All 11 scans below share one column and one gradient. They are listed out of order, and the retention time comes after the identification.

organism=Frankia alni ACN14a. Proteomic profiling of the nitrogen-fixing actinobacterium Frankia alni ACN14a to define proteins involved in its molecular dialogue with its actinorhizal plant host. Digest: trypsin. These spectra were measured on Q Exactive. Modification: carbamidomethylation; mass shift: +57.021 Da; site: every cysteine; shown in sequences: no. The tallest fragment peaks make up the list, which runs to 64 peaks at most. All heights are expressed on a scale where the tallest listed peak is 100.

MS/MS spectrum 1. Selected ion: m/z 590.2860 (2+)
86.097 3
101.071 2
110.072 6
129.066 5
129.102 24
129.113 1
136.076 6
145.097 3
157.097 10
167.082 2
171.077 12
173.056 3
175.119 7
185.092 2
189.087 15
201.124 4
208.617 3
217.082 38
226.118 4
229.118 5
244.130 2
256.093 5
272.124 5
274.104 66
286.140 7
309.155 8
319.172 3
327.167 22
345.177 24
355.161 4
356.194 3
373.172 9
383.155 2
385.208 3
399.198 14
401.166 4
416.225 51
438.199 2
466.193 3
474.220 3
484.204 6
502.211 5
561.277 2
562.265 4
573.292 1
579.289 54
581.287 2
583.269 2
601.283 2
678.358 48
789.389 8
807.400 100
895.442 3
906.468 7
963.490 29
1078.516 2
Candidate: TDGVEVYPGSR
Confidence: 0.99
Alternative assignments: none in contention
Interpreted peaks: 129.102 internal GV-CO | 129.113 imm(R) | 136.076 imm(Y) | 157.097 internal GV | 173.056 internal DG | 175.119 y1+ | 189.087 a2+ | 201.124 internal VE-CO | 217.082 b2+ | 229.118 internal VE | 256.093 b3-H2O+ | 272.124 internal DGV | 274.104 b3+ | 286.140 internal GVE | 319.172 y3+ | 345.177 a4+ | 355.161 b4-H2O+ | 373.172 b4+ | 385.208 internal GVEV | 399.198 y4-NH3+ | 401.166 internal DGVE | 416.225 y4+ | 474.220 a5+ | 484.204 b5-H2O+ | 502.211 b5+ | 561.277 y5-H2O+ | 562.265 y5-NH3+ | 573.292 a6+ | 579.289 y5+ | 583.269 b6-H2O+ | 601.283 b6+ | 678.358 y6+ | 789.389 y7-H2O+ | 807.400 y7+ | 906.468 y8+ | 963.490 y9+ | 1078.516 y10+
tR = 28.7 min

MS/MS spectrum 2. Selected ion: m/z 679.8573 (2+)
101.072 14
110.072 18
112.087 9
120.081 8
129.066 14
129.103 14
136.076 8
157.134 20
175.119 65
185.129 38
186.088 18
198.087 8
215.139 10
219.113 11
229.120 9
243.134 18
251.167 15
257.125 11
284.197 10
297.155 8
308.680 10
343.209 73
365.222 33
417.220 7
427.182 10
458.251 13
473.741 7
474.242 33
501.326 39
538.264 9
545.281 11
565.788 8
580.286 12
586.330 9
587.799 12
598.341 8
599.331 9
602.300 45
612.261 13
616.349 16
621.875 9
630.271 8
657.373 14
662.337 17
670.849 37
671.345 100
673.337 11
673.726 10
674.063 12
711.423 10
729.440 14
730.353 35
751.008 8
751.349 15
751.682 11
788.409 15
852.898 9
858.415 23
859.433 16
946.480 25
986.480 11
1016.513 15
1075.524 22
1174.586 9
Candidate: ALVESAMAKDPAR
Confidence: 0.99
Alternative assignments: none in contention
Interpreted peaks: 112.087 imm(R-NH3) | 157.134 a2+ | 175.119 y1+ | 185.129 b2+ | 229.120 internal VE | 284.197 b3+ | 343.209 y3+ | 473.741 y9++ | 538.264 y10++ | 586.330 y5+ | 587.799 y11++ | 657.373 y6+ | 670.849 parent-H2O++ | 671.345 parent-NH3++ | 788.409 y7+ | 946.480 y9+ | 1016.513 b10+ | 1075.524 y10+ | 1174.586 y11+
tR = 26.2 min

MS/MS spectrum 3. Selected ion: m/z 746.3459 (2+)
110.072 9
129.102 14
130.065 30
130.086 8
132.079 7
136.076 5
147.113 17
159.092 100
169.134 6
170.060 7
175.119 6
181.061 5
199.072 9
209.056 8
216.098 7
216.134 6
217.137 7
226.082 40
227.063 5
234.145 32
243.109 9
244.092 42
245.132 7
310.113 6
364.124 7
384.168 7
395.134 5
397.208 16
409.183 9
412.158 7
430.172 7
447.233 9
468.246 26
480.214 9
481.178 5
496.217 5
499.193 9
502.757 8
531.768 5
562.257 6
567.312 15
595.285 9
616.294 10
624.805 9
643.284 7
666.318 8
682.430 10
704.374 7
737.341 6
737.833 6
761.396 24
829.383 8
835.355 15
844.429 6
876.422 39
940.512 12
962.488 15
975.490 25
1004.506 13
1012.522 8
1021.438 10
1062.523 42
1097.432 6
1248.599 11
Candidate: ENWSVDGHVAYSK
Confidence: 0.99
Alternative assignments: none in contention
Interpreted peaks: 110.072 imm(H) | 129.102 y1-H2O+ | 130.086 y1-NH3+ | 136.076 imm(Y) | 147.113 y1+ | 159.092 imm(W) | 216.098 a2+ | 216.134 y2-H2O+ | 226.082 b2-H2O+ | 234.145 y2+ | 244.092 b2+ | 310.113 internal DGH | 397.208 y3+ | 409.183 internal VDGH | 412.158 b3-H2O+ | 430.172 b3+ | 468.246 y4+ | 499.193 b4-H2O+ | 531.768 y10++ | 567.312 y5+ | 616.294 y11-NH3++ | 624.805 y11++ | 704.374 y6+ | 737.341 parent-H2O++ | 737.833 parent-NH3++ | 761.396 y7+ | 876.422 y8+ | 975.490 y9+ | 1062.523 y10+ | 1248.599 y11+
tR = 30.6 min

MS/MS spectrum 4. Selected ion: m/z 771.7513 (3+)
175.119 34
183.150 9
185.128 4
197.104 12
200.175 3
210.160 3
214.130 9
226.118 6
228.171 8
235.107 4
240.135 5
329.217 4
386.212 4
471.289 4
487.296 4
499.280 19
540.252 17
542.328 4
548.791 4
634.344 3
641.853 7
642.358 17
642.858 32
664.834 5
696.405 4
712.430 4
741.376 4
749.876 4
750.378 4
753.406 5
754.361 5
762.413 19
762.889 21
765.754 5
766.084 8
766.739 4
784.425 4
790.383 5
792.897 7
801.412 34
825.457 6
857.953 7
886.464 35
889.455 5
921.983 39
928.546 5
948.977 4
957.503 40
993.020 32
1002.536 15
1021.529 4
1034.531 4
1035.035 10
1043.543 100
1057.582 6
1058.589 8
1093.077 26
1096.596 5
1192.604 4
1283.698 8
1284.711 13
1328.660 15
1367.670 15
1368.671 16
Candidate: KVTAAAGLPVGHDRDELLHSAR
Confidence: 0.99
Alternative assignments: none in contention
Interpreted peaks: 175.119 y1+ | 200.175 a2+ | 210.160 b2-H2O+ | 228.171 b2+ | 329.217 b3+ | 471.289 b5+ | 542.328 b6+ | 548.791 y9++ | 696.405 y6+ | 712.430 b8+ | 765.754 parent-H2O+++ | 766.084 parent-NH3+++ | 792.897 y14-NH3++ | 801.412 y14++ | 825.457 y7+ | 857.953 y15++ | 886.464 y16++ | 921.983 y17++ | 948.977 y18-NH3++ | 957.503 y18++ | 993.020 y19++ | 1035.035 y20-NH3++ | 1043.543 y20++ | 1093.077 y21++ | 1096.596 y9+
tR = 27.5 min

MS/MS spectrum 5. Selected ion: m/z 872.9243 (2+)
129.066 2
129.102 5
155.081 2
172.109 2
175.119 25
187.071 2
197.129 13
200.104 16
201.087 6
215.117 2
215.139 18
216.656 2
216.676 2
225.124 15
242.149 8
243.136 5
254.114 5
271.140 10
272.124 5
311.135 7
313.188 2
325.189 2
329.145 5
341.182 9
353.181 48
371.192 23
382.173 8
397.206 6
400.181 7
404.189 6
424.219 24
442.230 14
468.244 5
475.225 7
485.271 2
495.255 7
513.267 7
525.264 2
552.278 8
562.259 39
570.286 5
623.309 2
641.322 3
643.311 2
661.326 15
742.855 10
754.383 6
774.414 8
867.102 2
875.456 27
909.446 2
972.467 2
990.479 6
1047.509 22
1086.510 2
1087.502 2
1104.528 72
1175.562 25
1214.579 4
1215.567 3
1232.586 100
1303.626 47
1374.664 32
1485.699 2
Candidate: EIQAAGAGGDTLVSANDR
Confidence: 0.99
Alternative assignments: none in contention
Interpreted peaks: 129.066 internal AG | 172.109 internal QA-CO | 175.119 y1+ | 200.104 internal QA | 215.139 a2+ | 225.124 b2-H2O+ | 242.149 internal IQ | 243.136 b2+ | 271.140 internal QAA | 313.188 internal IQA | 353.181 b3-H2O+ | 371.192 b3+ | 404.189 y3+ | 424.219 b4-H2O+ | 442.230 b4+ | 475.225 y4+ | 485.271 a5+ | 495.255 b5-H2O+ | 513.267 b5+ | 552.278 b6-H2O+ | 562.259 y5+ | 570.286 b6+ | 623.309 b7-H2O+ | 641.322 b7+ | 643.311 y6-H2O+ | 661.326 y6+ | 742.855 y16-H2O++ | 774.414 y7+ | 875.456 y8+ | 972.467 y9-H2O+ | 990.479 y9+ | 1047.509 y10+ | 1086.510 y11-H2O+ | 1087.502 y11-NH3+ | 1104.528 y11+ | 1175.562 y12+ | 1214.579 y13-H2O+ | 1215.567 y13-NH3+ | 1232.586 y13+ | 1303.626 y14+ | 1374.664 y15+ | 1485.699 y16-NH3+
tR = 33.0 min

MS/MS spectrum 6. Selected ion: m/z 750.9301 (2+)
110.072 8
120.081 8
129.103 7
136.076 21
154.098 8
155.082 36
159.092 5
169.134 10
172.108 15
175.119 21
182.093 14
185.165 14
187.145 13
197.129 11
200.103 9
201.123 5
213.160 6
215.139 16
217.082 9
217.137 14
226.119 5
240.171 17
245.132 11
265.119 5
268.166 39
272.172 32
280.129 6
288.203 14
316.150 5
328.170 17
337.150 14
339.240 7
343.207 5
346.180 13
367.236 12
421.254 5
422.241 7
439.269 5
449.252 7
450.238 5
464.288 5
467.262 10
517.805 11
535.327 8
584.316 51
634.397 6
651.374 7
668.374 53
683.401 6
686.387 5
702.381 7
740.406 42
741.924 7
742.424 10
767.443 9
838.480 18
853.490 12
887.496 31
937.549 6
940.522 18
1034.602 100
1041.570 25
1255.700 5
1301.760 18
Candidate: QAPGLPVAVPGIEPR
Confidence: 0.99
Alternative assignments: none in contention
Interpreted peaks: 172.108 a2+ | 175.119 y1+ | 182.093 b2-H2O+ | 200.103 b2+ | 226.119 internal APG | 268.166 internal PGL | 272.172 y2+ | 280.129 b3-NH3+ | 337.150 b4-NH3+ | 367.236 internal GLPV | 439.269 a5+ | 449.252 b5-H2O+ | 450.238 b5-NH3+ | 464.288 internal PGLPV | 467.262 b5+ | 517.805 y10++ | 535.327 internal PGLPVA | 668.374 y6+ | 741.924 parent-H2O++ | 742.424 parent-NH3++ | 767.443 y7+ | 838.480 y8+ | 937.549 y9+ | 1034.602 y10+ | 1301.760 y13+
tR = 52.8 min

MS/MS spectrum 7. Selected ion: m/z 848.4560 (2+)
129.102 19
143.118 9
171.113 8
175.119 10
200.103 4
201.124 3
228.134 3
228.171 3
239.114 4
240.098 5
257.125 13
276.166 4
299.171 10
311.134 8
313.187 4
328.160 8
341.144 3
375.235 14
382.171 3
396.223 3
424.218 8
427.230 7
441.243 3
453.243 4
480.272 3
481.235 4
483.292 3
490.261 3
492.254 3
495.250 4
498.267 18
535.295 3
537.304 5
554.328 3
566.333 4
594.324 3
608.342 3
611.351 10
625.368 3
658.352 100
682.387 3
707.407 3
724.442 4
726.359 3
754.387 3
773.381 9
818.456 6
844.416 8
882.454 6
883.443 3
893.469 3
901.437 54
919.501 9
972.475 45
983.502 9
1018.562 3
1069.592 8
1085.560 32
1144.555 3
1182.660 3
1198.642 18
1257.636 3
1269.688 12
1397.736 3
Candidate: AVQQALLAGADPADVTR
Confidence: 0.99
Alternative assignments: none in contention
Interpreted peaks: 143.118 a2+ | 171.113 b2+ | 175.119 y1+ | 200.103 internal QA | 201.124 internal VT | 228.134 internal VQ | 257.125 internal QQ | 276.166 y2+ | 299.171 b3+ | 313.187 internal QAL | 328.160 internal QQA | 341.144 internal GADP | 375.235 y3+ | 427.230 b4+ | 441.243 internal QQAL | 490.261 y4+ | 498.267 b5+ | 594.324 b6-NH3+ | 611.351 b6+ | 658.352 y6+ | 707.407 b7-NH3+ | 724.442 b7+ | 773.381 y7+ | 844.416 y8+ | 901.437 y9+ | 972.475 y10+ | 1085.560 y11+ | 1198.642 y12+ | 1269.688 y13+ | 1397.736 y14+
tR = 45.4 min

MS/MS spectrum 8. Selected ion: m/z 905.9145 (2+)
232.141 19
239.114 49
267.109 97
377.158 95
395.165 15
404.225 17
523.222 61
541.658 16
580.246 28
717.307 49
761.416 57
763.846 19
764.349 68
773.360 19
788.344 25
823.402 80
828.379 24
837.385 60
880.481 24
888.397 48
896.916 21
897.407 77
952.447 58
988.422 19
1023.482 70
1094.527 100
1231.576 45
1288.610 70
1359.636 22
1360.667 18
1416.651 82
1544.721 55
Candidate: HEQGAGHAAEGYAQATGR
Confidence: 0.99
Alternative assignments: none in contention
Interpreted peaks: 232.141 y2+ | 239.114 a2+ | 267.109 b2+ | 377.158 b3-H2O+ | 395.165 b3+ | 404.225 y4+ | 523.222 b5+ | 580.246 b6+ | 717.307 b7+ | 763.846 y16-H2O++ | 764.349 y16-NH3++ | 788.344 b8+ | 823.402 y8+ | 828.379 y17-H2O++ | 837.385 y17++ | 896.916 parent-H2O++ | 897.407 parent-NH3++ | 952.447 y9+ | 988.422 b10+ | 1023.482 y10+ | 1094.527 y11+ | 1231.576 y12+ | 1288.610 y13+ | 1359.636 y14+ | 1416.651 y15+ | 1544.721 y16+
tR = 12.7 min

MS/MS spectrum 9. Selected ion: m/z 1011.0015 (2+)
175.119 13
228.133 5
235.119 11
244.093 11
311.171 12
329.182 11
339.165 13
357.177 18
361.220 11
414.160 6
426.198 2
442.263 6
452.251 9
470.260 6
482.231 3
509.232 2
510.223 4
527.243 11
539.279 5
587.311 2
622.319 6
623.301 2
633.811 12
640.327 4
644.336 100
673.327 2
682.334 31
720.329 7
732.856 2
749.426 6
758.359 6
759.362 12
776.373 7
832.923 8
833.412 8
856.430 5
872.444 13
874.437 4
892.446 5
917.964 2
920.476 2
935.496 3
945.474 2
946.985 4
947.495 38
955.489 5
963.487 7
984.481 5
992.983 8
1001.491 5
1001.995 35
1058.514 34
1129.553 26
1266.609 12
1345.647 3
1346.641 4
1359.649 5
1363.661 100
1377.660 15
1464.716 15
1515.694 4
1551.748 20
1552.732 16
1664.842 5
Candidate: EGGLLSTPHAGELDGPESVR
Confidence: 0.99
Alternative assignments: none in contention
Interpreted peaks: 175.119 y1+ | 228.133 internal GGL | 235.119 internal PH | 244.093 b3+ | 329.182 a4+ | 339.165 b4-H2O+ | 357.177 b4+ | 361.220 y3+ | 442.263 a5+ | 452.251 b5-H2O+ | 470.260 b5+ | 539.279 b6-H2O+ | 587.311 y5+ | 633.811 y12++ | 640.327 b7-H2O+ | 644.336 y6+ | 673.327 y13-H2O++ | 682.334 y13++ | 732.856 y14++ | 759.362 y7+ | 776.373 y15++ | 832.923 y16++ | 872.444 y8+ | 874.437 b9-H2O+ | 892.446 b9+ | 917.964 y18++ | 935.496 a10+ | 945.474 b10-H2O+ | 963.487 b10+ | 984.481 y9-NH3+ | 1001.491 y9+ | 1001.995 parent-H2O++ | 1058.514 y10+ | 1129.553 y11+ | 1266.609 y12+ | 1345.647 y13-H2O+ | 1346.641 y13-NH3+ | 1359.649 b14-H2O+ | 1363.661 y13+ | 1377.660 b14+ | 1464.716 y14+ | 1551.748 y15+ | 1664.842 y16+
tR = 40.2 min

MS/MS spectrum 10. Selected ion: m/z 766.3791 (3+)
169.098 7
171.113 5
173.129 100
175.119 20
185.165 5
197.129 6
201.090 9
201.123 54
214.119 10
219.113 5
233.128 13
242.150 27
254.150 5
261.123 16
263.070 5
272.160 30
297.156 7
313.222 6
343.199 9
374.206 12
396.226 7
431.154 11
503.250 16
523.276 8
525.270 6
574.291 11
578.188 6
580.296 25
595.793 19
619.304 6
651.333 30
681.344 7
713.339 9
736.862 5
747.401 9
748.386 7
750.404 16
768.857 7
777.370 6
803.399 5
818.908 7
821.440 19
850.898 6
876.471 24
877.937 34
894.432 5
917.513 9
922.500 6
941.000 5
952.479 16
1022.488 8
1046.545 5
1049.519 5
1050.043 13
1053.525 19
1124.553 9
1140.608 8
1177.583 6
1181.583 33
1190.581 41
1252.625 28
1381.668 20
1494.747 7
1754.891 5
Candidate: TVAAAEPYLEAGATMAVAGPNHR
Confidence: 0.90
Alternative assignments: none in contention
Interpreted peaks: 171.113 internal VA | 173.129 a2+ | 175.119 y1+ | 201.123 b2+ | 214.119 internal AAA | 233.128 internal PY-CO | 242.150 internal VAA | 254.150 b3-H2O+ | 261.123 internal PY | 272.160 b3+ | 343.199 b4+ | 374.206 internal PYL | 396.226 b5-H2O+ | 503.250 internal EPYL | 523.276 y4+ | 525.270 b6-H2O+ | 574.291 internal PYLEA | 580.296 y5+ | 651.333 y6+ | 750.404 y7+ | 803.399 b8+ | 821.440 y8+ | 877.937 y17++ | 952.479 y9+ | 1053.525 y10+ | 1181.583 y12+ | 1252.625 y13+ | 1381.668 y14+ | 1494.747 y15+
Likely interfering peptide: EGFDM[Oxidation]FQTM[Oxidation]MEGIKEESVR, 3+, precursor 766.00. Ions: 619.304 y5+ | 747.401 y6+ | 917.513 y8+ | 1046.545 y9+ | 1177.583 y10+
tR = 47.9 min

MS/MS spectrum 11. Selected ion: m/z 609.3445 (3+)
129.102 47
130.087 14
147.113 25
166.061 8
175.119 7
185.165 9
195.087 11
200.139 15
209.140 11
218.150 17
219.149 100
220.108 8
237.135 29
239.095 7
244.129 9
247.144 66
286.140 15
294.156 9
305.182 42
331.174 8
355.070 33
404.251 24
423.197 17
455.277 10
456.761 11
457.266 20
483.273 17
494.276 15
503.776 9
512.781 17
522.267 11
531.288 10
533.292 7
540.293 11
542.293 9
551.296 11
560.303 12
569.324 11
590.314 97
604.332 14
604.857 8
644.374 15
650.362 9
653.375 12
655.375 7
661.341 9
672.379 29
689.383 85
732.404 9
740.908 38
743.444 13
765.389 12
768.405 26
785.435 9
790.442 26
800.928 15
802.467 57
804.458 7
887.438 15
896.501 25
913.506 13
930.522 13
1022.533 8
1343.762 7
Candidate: FVVHGIDKQLVGEVSAK
Confidence: 0.99
Alternative assignments: none in contention
Interpreted peaks: 129.102 y1-H2O+ | 130.087 y1-NH3+ | 147.113 y1+ | 195.087 internal HG | 200.139 y2-H2O+ | 209.140 internal VH-CO | 218.150 y2+ | 219.149 a2+ | 237.135 internal VH | 244.129 internal DK | 247.144 b2+ | 286.140 internal GID | 294.156 internal VHG | 305.182 y3+ | 404.251 y4+ | 423.197 internal HGID | 455.277 a4+ | 456.761 y9-H2O++ | 483.273 b4+ | 494.276 y14+++ | 503.776 b9-H2O++ | 512.781 b9++ | 533.292 y5+ | 540.293 b5+ | 569.324 b10++ | 590.314 y6+ | 653.375 b6+ | 672.379 y13++ | 689.383 y7+ | 732.404 y14-NH3++ | 740.908 y14++ | 768.405 b7+ | 785.435 y8-NH3+ | 790.442 y15++ | 802.467 y8+ | 896.501 b8+ | 913.506 y9-NH3+ | 930.522 y9+ | 1343.762 y13+
Likely interfering peptide: NLYREPNPTVLVQER, 3+, precursor 610.00. Ions: 175.119 y1+ | 531.288 y4+ | 644.374 y5+ | 743.444 y6+ | 887.438 b7+
tR = 38.6 min